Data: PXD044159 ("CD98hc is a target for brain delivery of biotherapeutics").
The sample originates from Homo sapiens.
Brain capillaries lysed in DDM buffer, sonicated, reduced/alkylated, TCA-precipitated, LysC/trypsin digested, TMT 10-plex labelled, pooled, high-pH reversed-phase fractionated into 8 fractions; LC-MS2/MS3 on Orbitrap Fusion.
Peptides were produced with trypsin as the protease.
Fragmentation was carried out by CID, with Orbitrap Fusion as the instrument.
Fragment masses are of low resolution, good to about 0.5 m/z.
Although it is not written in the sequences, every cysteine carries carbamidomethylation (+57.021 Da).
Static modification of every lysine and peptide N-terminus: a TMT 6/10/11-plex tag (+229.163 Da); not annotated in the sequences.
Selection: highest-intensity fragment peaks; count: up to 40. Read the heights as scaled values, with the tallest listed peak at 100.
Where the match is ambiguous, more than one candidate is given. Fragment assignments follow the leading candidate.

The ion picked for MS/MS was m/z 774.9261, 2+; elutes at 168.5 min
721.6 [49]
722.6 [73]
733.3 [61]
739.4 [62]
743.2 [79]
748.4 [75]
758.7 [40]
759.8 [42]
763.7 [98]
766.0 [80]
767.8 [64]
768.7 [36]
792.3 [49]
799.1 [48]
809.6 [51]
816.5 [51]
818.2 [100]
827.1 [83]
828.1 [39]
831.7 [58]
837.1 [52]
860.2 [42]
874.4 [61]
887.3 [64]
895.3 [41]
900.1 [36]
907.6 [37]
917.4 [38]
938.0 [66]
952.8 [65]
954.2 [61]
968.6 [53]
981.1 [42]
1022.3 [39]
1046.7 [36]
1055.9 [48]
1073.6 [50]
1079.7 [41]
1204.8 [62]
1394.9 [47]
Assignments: 816.5 y8, 887.3 y9 +A, 1073.6 y10 +W, 1204.8 y11 +M, 733.3 b4, 766.0 precursor-H2O^2+
Hits:
#1 DMWASLLSAGIR	90%
PTMs: only the fixed ones
Theoretical neutral mass: 1547.8333 Da
Precursor mass error: +2.8 ppm
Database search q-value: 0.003
Residues whose order the peaks leave open: S5-R12